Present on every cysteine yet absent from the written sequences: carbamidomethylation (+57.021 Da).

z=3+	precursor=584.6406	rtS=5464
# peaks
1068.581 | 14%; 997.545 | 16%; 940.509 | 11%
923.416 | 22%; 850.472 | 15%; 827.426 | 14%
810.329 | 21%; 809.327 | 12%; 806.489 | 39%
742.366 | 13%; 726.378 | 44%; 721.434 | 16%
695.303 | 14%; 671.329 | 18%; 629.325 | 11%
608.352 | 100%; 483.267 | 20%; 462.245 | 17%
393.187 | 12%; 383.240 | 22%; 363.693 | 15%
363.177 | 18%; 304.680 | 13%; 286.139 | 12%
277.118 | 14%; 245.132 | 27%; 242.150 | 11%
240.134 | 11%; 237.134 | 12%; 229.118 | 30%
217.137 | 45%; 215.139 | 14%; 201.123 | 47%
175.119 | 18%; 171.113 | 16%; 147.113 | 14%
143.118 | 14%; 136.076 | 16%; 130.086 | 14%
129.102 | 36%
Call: NGNDLGLAFEIPQHVK (90%)
Formula: C78H122N22O24
Monoisotopic mass: 1750.9002 Da
Bond coverage: 7 of 15
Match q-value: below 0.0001
Source protein: ATP-dependent RNA helicase (ddx1, A0A8C4F2C2)
Residues: 208-223
Taxon: Dicentrarchus labrax
Fragment matches: 129.102 = y1-H2O, 130.086 = y1-NH3, 147.113 = y1, 242.150 = int. GLA, 286.139 = int. DLG, 304.680 = y5^2, 363.177 = int. PQH, 383.240 = y3, 462.245 = int. PQHV, 608.352 = y5, 721.434 = y6, 850.472 = y7, 997.545 = y8, 1068.581 = y9

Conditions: Origin (species): Dicentrarchus labrax. The sample: material: liver; time: 85 days of feeding. Digest: trypsin. The instrument in this experiment was Q Exactive.